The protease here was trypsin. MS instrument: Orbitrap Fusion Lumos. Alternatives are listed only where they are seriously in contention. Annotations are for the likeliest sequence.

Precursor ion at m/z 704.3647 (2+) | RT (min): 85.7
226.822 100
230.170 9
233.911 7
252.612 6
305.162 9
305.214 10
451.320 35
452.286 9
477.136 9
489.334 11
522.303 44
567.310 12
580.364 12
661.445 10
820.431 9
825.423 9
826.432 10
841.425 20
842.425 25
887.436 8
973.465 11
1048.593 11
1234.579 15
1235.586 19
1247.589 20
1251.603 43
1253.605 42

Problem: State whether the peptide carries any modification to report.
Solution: Yes. Mods: a TMTpro tag on the N-terminus.

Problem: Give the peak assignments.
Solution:
305.162: y2-NH3
305.214: cleaved tag
452.286: b1
522.303: y4
567.310: b2
841.425: y7
973.465: b6

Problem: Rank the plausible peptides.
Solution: [TMTpro]-FDFGDSLFR
P(correct): 0.98

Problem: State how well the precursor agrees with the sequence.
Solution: With a calculated m/z of 704.3650, the error comes to -0.5 ppm.

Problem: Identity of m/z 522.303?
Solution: The peak at m/z 522.303 belongs to y4, i.e. the last 4 residues (SLFR), charge 1+.

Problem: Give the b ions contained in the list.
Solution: b1, b2 and b6.